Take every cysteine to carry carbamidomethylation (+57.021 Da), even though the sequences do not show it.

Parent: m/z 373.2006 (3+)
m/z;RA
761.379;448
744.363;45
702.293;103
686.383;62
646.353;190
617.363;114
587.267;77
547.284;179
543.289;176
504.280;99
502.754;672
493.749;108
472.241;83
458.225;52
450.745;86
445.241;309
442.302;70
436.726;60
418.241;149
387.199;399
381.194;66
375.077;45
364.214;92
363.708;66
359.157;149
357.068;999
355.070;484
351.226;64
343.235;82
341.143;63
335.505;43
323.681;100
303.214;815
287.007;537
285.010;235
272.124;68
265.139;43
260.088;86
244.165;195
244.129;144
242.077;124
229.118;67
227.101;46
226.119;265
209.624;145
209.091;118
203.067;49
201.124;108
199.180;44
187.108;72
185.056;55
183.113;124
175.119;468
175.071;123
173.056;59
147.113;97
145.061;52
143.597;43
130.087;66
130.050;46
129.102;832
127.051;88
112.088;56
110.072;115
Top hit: IDKDVEDKR (prob. 0.99)
Mods: none
Formula: C46H80N14O18
Calculated monoisotopic mass: 1116.5775 Da
Precursor mass error: +2.2 ppm
Share of listed intensity explained: 39%
Source protein: Protein aurora borealis (BORA, Q6PGQ7)
Protein's organism: Homo sapiens
Stretches of unproven order: none
Peak annotations: y1 175.119, y2 303.214, y3 418.241, y3++ 209.624, y4 547.284, y5 646.353, y5++ 323.681, y6 761.379, y6++ 381.194, y7++ 445.241, y8++ 502.754, y8+++ 335.505, b2 229.118, b4 472.241, y2-NH3++ 143.597, y4-H2O++ 265.139, y7-NH3++ 436.726, y8-H2O++ 493.749, a2 201.124, int. DKD 359.157, int. DKDV 458.225, Imm-R-NH3 112.088

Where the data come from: The biological material was derived from Homo sapiens. Experimental condition: strain: HEK293T; medium: DMEM with 10% fetal calf serum and 2 mM glutamine; method: Q Exactive, HCD, label-free. The enzyme used for digestion was trypsin. The experiment used HCD for fragmentation.